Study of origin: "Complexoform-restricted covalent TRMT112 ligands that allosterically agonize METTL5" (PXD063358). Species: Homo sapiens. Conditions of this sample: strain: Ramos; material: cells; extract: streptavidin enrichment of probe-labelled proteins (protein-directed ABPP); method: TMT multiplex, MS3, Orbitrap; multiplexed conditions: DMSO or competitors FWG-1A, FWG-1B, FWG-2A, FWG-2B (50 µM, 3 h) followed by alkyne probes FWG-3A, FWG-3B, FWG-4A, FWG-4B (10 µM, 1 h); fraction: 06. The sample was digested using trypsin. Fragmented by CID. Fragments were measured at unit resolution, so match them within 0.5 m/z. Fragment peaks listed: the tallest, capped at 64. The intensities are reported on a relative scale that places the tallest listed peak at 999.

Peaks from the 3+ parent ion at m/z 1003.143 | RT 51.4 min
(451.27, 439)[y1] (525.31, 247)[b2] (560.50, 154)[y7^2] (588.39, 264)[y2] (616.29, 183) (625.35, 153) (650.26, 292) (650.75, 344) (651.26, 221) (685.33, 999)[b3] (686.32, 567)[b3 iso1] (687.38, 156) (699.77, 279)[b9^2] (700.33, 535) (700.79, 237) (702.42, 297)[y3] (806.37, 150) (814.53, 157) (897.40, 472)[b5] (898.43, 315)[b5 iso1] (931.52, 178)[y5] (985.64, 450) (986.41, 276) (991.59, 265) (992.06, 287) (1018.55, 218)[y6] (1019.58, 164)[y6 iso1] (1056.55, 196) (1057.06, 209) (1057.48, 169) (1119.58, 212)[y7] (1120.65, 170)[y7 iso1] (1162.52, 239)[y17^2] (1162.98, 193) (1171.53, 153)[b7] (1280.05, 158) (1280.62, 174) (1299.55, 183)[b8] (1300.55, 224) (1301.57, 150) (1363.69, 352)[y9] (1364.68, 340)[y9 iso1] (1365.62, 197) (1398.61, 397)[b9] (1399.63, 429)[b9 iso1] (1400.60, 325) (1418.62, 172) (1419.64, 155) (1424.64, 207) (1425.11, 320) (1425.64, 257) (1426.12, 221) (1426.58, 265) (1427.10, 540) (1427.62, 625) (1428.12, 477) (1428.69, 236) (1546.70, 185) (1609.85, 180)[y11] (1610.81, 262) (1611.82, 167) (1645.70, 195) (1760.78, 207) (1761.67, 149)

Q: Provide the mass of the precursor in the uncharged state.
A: Using (m/z − 1.00728) × 3, the mass is 3006.407 Da.

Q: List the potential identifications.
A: (tmtpro)-GYC(cam)PDC(cam)NQVFVDETSTQNHK(tmtpro)
How sure: secure

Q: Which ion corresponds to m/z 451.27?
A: The peak at m/z 451.27 is assigned to y1, which represents the last residue (K), charge 1+.

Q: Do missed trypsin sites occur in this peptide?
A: Zero missed sites.

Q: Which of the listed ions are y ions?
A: y1, y2, y3, y5, y6, y7, y9, y11 and y17.

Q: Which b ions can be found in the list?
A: b2, b3, b5, b7, b8 and b9.